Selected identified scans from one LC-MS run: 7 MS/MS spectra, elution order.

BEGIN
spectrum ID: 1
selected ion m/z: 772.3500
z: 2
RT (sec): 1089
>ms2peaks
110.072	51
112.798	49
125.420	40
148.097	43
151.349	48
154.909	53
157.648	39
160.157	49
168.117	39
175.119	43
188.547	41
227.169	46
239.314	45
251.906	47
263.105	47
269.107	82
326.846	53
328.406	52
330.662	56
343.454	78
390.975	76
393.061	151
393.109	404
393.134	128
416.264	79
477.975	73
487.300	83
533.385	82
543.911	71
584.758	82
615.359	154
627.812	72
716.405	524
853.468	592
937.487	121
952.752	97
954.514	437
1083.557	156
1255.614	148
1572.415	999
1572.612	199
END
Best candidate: C(+57.02)EGNETHTQALQR, confident
PTMs: carbamidomethylation on C1
Precursor mass error: +0.6 ppm
Cleavages seen: 9 of 12
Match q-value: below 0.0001
Annotated peaks:
y1+ 175.119
y3+ 416.264
y4+ 487.300
y5+ 615.359
y6+ 716.405
y7+ 853.468
y8+ 954.514
y9+ 1083.557
y11++ 627.812
y8-NH3+ 937.487
imm H 110.072

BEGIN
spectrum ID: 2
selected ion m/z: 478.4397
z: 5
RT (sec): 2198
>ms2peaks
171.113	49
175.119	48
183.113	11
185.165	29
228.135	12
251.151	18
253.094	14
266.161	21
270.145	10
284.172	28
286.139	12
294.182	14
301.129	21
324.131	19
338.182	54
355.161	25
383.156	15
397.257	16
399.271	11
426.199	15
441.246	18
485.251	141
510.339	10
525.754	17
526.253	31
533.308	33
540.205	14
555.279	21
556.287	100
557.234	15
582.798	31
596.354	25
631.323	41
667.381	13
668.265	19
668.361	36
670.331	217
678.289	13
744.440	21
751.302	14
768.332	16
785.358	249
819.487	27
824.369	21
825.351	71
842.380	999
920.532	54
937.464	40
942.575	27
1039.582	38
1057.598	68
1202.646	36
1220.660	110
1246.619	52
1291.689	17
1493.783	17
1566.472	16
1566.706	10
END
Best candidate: GGLADHSEQTTAYHTATHLLHK, fairly confident
PTMs: none
Precursor mass error: +0.1 ppm
Cleavages seen: 10 of 21
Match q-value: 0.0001
Annotated peaks:
y2+ 284.172
y3+ 397.257
y4+ 510.339
y7+ 819.487
y8+ 920.532
y9+ 1057.598
y10+ 1220.660
y11+ 1291.689
y13+ 1493.783
b3+ 228.135
b15++ 785.358
y2-H2O+ 266.161
y9-H2O+ 1039.582
y10-H2O+ 1202.646
ADH internal 324.131
Another precursor seems to contribute: IGDNAFYR, 2+, precursor 478.24. Ions: b2+ 171.113, y1+ 175.119, b3+ 286.139, y2+ 338.182, y3+ 485.251, y4+ 556.287, y5+ 670.331, y7+ 842.380

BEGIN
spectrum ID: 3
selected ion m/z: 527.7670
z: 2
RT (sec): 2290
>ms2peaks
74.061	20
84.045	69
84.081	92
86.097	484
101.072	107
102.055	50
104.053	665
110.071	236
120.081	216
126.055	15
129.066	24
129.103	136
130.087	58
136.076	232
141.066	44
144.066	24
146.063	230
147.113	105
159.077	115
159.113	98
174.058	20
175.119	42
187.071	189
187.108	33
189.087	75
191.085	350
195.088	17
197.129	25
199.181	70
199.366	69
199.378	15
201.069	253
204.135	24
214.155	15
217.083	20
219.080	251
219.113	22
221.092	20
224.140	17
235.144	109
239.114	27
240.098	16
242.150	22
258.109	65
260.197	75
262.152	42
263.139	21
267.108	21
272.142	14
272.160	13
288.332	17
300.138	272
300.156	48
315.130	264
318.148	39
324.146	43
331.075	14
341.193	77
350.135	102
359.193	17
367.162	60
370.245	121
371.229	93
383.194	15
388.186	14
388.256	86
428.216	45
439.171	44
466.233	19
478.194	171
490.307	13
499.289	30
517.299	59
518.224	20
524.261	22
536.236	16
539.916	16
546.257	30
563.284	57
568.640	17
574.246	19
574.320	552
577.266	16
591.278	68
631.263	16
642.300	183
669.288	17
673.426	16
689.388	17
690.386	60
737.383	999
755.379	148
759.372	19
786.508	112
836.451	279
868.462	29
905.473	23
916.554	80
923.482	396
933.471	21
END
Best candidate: MSVYGEQLK, confident
PTMs: none
Precursor mass error: +2.8 ppm
Cleavages seen: 8 of 8
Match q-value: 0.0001
Annotated peaks:
y1+ 147.113
y2+ 260.197
y3+ 388.256
y4+ 517.299
y5+ 574.320
y6+ 737.383
y7+ 836.451
y8+ 923.482
b2+ 219.080
b3+ 318.148
y1-H2O+ 129.103
y1-NH3+ 130.087
y3-H2O+ 370.245
y3-NH3+ 371.229
y4-H2O+ 499.289
y8-H2O+ 905.473
b2-H2O+ 201.069
b3-H2O+ 300.138
a2+ 191.085
GE-CO internal 159.077
SV-CO internal 159.113
GE internal 187.071
SV internal 187.108
QL-CO internal 214.155
YG internal 221.092
VY-CO internal 235.144
EQ-H2O internal 240.098
QL internal 242.150
EQ internal 258.109
VY internal 263.139
GEQ internal 315.130
YGE internal 350.135
GEQL internal 428.216
YGEQ internal 478.194
imm E-H2O 84.045
imm K-NH3 84.081
imm L/I 86.097
imm Q 101.072
imm E 102.055
imm M 104.053
imm Y 136.076

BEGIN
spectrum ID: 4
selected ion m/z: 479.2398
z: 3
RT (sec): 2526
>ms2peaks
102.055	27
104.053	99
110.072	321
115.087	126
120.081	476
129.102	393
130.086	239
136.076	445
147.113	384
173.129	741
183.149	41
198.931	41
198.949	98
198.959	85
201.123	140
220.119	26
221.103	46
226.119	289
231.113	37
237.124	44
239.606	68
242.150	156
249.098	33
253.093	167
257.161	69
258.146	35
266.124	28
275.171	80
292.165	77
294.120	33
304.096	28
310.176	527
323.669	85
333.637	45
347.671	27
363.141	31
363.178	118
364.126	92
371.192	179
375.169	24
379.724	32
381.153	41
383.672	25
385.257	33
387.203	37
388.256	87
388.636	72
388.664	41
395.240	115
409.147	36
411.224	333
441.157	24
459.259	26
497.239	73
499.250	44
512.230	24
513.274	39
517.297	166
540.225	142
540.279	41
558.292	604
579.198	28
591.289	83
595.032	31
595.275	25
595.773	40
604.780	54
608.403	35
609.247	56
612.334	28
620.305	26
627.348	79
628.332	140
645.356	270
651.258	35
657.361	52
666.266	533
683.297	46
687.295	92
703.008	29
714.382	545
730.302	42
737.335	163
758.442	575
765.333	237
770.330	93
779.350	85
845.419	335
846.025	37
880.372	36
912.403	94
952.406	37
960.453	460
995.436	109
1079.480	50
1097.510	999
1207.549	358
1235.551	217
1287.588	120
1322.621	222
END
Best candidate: LPQHDMGVFTYK, confident
PTMs: none
Precursor mass error: +0.7 ppm
Cleavages seen: 10 of 11
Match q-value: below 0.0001
Annotated peaks:
y1+ 147.113
y2+ 310.176
y3+ 411.224
y4+ 558.292
y5+ 657.361
y6+ 714.382
y7+ 845.419
y8+ 960.453
y9+ 1097.510
y11+ 1322.621
b5+ 591.289
b7+ 779.350
y1-H2O+ 129.102
y1-NH3+ 130.086
y2-H2O+ 292.165
y4-H2O+ 540.279
y10-H2O+ 1207.549
y10-NH3++ 604.780
a2+ 183.149
PQ internal 226.119
HD internal 253.093
QH internal 266.124
DMG internal 304.096
PQH internal 363.178
QHD internal 381.153
HDMG internal 441.157
PQHDM internal 609.247
PQHDMG internal 666.266
imm M 104.053
imm H 110.072
imm F 120.081
imm Y 136.076

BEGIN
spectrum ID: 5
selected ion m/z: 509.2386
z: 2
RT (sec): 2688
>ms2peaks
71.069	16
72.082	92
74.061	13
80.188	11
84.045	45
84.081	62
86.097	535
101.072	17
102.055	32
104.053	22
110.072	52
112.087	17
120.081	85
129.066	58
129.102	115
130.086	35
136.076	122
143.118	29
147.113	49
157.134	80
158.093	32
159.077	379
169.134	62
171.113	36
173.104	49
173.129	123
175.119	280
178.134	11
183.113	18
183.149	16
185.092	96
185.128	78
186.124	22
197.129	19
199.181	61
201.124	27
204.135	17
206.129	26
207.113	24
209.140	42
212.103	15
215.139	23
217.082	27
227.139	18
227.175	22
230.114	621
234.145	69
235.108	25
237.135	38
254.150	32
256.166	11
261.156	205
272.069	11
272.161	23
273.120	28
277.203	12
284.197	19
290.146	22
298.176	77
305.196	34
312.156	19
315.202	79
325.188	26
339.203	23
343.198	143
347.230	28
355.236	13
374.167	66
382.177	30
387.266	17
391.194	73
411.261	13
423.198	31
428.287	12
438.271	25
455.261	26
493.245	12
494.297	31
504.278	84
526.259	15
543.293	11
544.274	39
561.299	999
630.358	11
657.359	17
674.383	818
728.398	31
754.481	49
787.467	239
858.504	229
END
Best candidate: EC(+57.02)SFFISK, fairly confident
PTMs: carbamidomethylation on C2
Precursor mass error: -1.1 ppm
Cleavages seen: 5 of 7
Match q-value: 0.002
Annotated peaks:
y1+ 147.113
y2+ 234.145
y3+ 347.230
y4+ 494.297
y6+ 728.398
y1-H2O+ 129.102
y1-NH3+ 130.086
b2-H2O+ 272.069
a1+ 102.055
imm E-H2O 84.045
imm K-NH3 84.081
imm L/I 86.097
imm F 120.081
Another precursor seems to contribute: SAALLGITDR, 2+, precursor 508.79. Ions: b2+ 159.077, y1+ 175.119, b3+ 230.114, y2+ 290.146, b4+ 343.198, y3+ 391.194, y4+ 504.278, y5+ 561.299, y6+ 674.383, y7+ 787.467, y8+ 858.504

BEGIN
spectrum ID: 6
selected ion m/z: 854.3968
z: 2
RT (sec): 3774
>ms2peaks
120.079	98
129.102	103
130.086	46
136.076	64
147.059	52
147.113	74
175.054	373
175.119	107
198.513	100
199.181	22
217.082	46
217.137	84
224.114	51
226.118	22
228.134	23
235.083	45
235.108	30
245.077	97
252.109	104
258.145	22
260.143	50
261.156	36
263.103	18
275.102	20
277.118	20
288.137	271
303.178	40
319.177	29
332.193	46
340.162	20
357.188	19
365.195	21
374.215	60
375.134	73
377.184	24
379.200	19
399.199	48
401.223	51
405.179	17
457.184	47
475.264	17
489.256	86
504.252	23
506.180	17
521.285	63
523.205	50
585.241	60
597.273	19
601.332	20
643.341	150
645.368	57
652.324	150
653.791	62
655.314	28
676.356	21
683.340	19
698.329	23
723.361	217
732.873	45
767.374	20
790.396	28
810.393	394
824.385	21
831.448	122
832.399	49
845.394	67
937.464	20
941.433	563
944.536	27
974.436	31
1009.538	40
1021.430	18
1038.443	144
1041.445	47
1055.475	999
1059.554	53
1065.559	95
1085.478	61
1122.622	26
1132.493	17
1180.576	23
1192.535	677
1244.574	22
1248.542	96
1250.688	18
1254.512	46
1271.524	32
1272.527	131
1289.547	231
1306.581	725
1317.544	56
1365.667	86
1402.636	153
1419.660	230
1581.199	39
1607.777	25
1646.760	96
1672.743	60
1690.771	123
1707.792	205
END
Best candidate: (+42.01)-M(+15.99)VINHNMSAMFAQR, confident
PTMs: acetylation on the N-terminus and oxidation on M1
Precursor mass error: +5.8 ppm
Cleavages seen: 12 of 13
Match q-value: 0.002
Annotated peaks:
y1+ 175.119
y2+ 303.178
y3+ 374.215
y4+ 521.285
y5+ 652.324
y6+ 723.361
y7+ 810.393
y8+ 941.433
y9+ 1055.475
y10+ 1192.535
y11+ 1306.581
y11++ 653.791
y12+ 1419.660
y3-NH3+ 357.188
y4-NH3+ 504.252
y11-NH3+ 1289.547
y12-NH3+ 1402.636
b9-H2O+ 1038.443
b11-NH3+ 1317.544
parent-H2O++ 845.394
NH-CO internal 224.114
IN internal 228.134
NH internal 252.109
INH internal 365.195
imm F 120.079
Another precursor seems to contribute: DGFHQIFELSSIANK, 2+, precursor 853.43. Ions: y1+ 147.113, y2+ 261.156, y3+ 332.193, b4+ 457.184, b5+ 585.241, b6+ 698.329, b8+ 974.436

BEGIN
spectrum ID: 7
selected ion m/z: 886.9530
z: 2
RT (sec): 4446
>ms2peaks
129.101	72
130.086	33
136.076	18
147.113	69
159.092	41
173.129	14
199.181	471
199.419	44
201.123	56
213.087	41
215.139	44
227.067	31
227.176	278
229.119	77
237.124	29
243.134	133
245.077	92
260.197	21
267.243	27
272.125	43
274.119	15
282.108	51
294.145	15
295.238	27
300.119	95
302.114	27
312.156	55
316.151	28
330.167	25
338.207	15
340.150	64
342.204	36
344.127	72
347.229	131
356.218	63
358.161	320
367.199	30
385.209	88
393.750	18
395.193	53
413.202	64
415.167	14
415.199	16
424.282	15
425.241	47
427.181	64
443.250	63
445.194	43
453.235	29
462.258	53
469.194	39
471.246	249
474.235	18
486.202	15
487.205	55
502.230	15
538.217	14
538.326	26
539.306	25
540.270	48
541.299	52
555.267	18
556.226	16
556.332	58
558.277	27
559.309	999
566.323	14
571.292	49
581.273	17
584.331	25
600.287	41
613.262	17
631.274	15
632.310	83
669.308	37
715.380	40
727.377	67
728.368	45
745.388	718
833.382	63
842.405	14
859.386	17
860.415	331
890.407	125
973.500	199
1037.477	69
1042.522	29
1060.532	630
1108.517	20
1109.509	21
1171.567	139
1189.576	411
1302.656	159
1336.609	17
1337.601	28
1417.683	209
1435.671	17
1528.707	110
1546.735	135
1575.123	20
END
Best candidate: LLEDLESLDWPDSIK, confident
PTMs: none
Precursor mass error: +1.9 ppm
Cleavages seen: 13 of 14
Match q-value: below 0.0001
Annotated peaks:
y1+ 147.113
y2+ 260.197
y3+ 347.229
y4+ 462.258
y5+ 559.309
y6+ 745.388
y7+ 860.415
y8+ 973.500
y9+ 1060.532
y10+ 1189.576
y11+ 1302.656
y12+ 1417.683
y13+ 1546.735
b2+ 227.176
b3+ 356.218
b4+ 471.246
b5+ 584.331
y1-H2O+ 129.101
y1-NH3+ 130.086
y5-H2O+ 541.299
y6-H2O+ 727.377
y6-NH3+ 728.368
y7-H2O+ 842.405
y9-H2O+ 1042.522
y10-H2O+ 1171.567
y13-H2O+ 1528.707
b3-H2O+ 338.207
b4-H2O+ 453.235
b5-H2O+ 566.323
a2+ 199.181
a4+ 443.250
a5+ 556.332
SL-CO internal 173.129
SL internal 201.123
PD internal 213.087
LE-CO internal 215.139
ED-H2O internal 227.067
DL internal 229.119
LE internal 243.134
ED internal 245.077
DW-CO internal 274.119
PDS-H2O internal 282.108
PDS internal 300.119
DW internal 302.114
LES-H2O internal 312.156
SLD internal 316.151
LES internal 330.167
LED-H2O internal 340.150
LED internal 358.161
PDSI internal 413.202
LDW internal 415.199
DLES internal 445.194
WPDS internal 486.202
EDLE internal 487.205
SLDW internal 502.230
imm W 159.092
Another precursor seems to contribute: GVDLMNSFKPDMVIAFGGGSPMDAAK, 3+, precursor 885.76. Ions: b3+ 272.125, b4+ 385.209, y6+ 632.310, y9+ 833.382, y10+ 890.407, y11+ 1037.477, y12+ 1108.517

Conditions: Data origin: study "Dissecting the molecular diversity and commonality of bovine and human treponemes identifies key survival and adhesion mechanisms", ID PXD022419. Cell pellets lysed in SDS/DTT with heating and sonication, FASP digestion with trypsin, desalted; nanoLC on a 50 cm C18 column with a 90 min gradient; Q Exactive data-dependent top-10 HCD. Sample conditions: organism: Treponema phagedenis; material: cell pellet. Cleavage enzyme: trypsin. Instrument used: Q Exactive.